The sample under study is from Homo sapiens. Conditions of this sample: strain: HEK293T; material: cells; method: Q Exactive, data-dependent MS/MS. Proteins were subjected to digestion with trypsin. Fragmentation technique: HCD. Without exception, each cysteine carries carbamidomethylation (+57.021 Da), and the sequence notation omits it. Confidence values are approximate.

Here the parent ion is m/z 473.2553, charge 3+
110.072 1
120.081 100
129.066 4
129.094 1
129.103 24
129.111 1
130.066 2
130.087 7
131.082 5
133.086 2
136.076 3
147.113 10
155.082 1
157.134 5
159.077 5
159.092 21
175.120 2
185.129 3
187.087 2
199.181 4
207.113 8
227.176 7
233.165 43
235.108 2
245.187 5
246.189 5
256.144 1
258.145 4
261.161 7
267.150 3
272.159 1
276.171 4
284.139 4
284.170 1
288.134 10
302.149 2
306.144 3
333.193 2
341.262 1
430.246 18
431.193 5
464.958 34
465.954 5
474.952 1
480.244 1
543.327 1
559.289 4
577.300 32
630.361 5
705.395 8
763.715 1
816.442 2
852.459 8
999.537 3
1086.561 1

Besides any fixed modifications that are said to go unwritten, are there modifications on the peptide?
No reportable modification.

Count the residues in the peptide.
12 residues long.

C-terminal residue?
K = lysine.

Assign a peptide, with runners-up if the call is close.
  FIASFFKPGFEK [99%]

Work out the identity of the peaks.
120.08 imm F; 129.10 y(1)-H2O; 130.07 y(2)-NH3^2+; 130.09 y(1)-NH3; 131.08 internal AS-CO; 147.11 y(1); 155.08 internal PG; 157.13 internal IA-CO; 159.08 internal AS; 185.13 internal IA; 207.11 internal SF-CO; 233.17 a(2); 235.11 internal SF; 258.15 y(2)-H2O; 261.16 b(2); 272.16 internal IAS; 276.17 internal FK; 288.13 internal ASF-H2O; 302.15 internal PGF; 306.14 internal ASF; 430.25 internal FKPG; 431.19 internal PGFE; 480.24 y(4); 559.29 y(5)-H2O; 577.30 y(5); 705.40 y(6); 852.46 y(7); 999.54 y(8); 1086.56 y(9)

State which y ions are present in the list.
y1, y4, y5, y6, y7, y8 and y9.

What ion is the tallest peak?
The peak at m/z 120.081 is assigned to imm F, which represents the immonium ion of phenylalanine.